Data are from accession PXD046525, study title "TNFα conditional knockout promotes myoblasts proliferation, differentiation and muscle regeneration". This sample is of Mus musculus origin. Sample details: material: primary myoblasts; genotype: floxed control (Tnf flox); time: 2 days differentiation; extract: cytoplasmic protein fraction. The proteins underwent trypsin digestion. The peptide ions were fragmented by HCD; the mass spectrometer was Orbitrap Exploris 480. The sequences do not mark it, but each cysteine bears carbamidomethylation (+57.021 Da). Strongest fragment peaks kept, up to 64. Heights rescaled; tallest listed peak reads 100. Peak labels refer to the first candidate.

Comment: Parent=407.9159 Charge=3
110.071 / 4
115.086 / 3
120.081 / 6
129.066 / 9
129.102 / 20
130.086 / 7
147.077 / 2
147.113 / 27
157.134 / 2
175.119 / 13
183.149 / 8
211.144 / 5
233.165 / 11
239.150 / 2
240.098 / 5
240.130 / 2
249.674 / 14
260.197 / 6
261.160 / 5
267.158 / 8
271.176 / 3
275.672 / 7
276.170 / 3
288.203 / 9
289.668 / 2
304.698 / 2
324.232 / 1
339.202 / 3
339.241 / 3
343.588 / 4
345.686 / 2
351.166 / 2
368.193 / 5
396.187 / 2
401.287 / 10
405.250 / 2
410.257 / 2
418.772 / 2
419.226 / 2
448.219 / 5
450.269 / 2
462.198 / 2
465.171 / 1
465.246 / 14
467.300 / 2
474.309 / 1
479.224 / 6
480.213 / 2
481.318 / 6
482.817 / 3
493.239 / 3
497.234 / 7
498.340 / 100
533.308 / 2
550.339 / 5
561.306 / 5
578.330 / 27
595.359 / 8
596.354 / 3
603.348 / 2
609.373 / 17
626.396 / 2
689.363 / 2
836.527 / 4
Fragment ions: 175.119 -> y1; 288.203 -> y2; 401.287 -> y3; 498.340 -> y4; 249.674 -> y4^2; 626.396 -> y5; 418.772 -> y7^2; 482.817 -> y8^2; 271.176 -> y2-NH3; 481.318 -> y4-NH3; 609.373 -> y5-NH3; 410.257 -> y7-NH3^2; 474.309 -> y8-NH3^2; 240.098 -> b2-H2O; 368.193 -> b3-H2O; 465.246 -> b4-H2O; 578.330 -> b5-H2O; 289.668 -> b5-H2O^2; 183.149 -> int PL-CO; 211.144 -> int PL; 339.202 -> int PLQ; 339.241 -> int KPL; 467.300 -> int QKPL
Peptide call: EQKPLQPLLR
Certainty: 0.99
Modifications: none; Bonds covered: 7 of 9; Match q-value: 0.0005; From protein: Tensin-3 (Tns3, Q5SSZ5); Species: Mus musculus; Observed mass: 1220.726 Da; Residues the ladder does not order: E1-Q2, P4-L5